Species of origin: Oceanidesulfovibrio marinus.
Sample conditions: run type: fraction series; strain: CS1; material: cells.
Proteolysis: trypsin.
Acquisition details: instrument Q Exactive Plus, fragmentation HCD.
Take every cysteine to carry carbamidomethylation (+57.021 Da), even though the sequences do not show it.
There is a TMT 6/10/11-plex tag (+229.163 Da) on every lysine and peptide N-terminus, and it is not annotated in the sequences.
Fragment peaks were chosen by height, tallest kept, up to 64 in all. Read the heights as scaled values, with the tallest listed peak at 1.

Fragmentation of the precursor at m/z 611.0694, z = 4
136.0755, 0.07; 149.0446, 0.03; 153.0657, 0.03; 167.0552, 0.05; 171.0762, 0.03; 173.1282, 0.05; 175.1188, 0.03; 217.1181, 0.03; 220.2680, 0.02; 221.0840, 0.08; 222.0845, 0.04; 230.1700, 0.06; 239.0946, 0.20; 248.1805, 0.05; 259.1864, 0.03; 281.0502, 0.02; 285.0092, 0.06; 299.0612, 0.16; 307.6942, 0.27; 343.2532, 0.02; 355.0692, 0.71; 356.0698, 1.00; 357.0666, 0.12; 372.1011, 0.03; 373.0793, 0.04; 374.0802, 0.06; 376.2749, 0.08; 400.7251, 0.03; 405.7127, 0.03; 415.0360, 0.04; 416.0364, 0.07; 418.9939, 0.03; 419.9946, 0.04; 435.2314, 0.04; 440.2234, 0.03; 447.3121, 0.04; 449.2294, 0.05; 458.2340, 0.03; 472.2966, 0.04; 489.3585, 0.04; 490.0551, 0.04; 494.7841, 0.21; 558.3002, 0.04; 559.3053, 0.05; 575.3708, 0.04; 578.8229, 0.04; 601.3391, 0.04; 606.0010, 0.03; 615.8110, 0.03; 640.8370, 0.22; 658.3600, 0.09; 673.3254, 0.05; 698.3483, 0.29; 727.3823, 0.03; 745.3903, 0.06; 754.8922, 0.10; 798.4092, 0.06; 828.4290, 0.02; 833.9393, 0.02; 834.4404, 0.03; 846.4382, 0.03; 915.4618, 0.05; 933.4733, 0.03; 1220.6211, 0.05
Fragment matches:
m/z 136.08: Imm-Y
m/z 175.12: y1
m/z 230.17: intact tag
m/z 343.25: b1
m/z 472.30: b2
m/z 494.78: y6²⁺
m/z 559.31: y7²⁺
m/z 601.34: b3
m/z 640.84: y8²⁺
m/z 658.36: b4
m/z 698.35: y9²⁺
m/z 727.38: b5-H2O
m/z 745.39: b5
m/z 754.89: y10²⁺
m/z 798.41: y11²⁺
m/z 828.43: b6-H2O
m/z 846.44: b6
m/z 915.46: b7-H2O
m/z 933.47: b7
Putative peptide: IEEGSTSLDYEPEETKR (prob. 99%)
Modified residues: only the fixed ones; Elemental formula: C99[13C]8H171N23[15N]2O39; Mass error: +4.5 ppm; Explained intensity: 27%; Bond coverage: 12 of 16; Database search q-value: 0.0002; Source protein: Elongation factor G (fusA, A0A6P1ZPD8); Protein positions: 41-57; Species: Oceanidesulfovibrio marinus; Measured neutral mass: 2440.248 Da; Order not fixed by the main ion series: P12-K16